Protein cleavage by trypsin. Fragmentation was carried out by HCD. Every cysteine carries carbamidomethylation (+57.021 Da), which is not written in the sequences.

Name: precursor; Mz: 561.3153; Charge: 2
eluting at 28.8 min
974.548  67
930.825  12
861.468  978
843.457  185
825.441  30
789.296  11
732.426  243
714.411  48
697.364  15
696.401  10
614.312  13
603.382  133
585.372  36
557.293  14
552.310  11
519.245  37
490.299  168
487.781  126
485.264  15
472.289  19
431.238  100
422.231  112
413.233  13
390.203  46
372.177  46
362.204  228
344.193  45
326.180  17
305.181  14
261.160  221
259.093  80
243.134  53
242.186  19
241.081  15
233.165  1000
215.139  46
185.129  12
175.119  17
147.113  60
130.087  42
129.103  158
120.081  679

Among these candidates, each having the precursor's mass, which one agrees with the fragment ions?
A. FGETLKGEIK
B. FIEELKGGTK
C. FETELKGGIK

It is B, FIEELKGGTK. b and y ions matched: 3 for A, 13 for B and 3 for C.

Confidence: firm
Assignments: {"imm F": 120.081, "y1-H2O": 129.103, "y1-NH3": 130.087, "y1": 147.113, "int(IE-CO)": 215.139, "a2": 233.165, "int(EE-H2O)": 241.081, "int(LK)": 242.186, "int(IE)": 243.134, "int(EE)": 259.093, "b2": 261.160, "y3": 305.181, "y4-H2O": 344.193, "y4": 362.204, "int(IEE)": 372.177, "b3": 390.203, "y8-H2O²⁺": 422.231, "y8²⁺": 431.238, "y5-H2O": 472.289, "int(IEEL)": 485.264, "y9²⁺": 487.781, "y5": 490.299, "b4": 519.245, "precursor-H2O²⁺": 552.310, "y6-H2O": 585.372, "y6": 603.382, "y7-H2O": 714.411, "y7": 732.426, "y8-H2O": 843.457, "y8": 861.468, "y9": 974.548}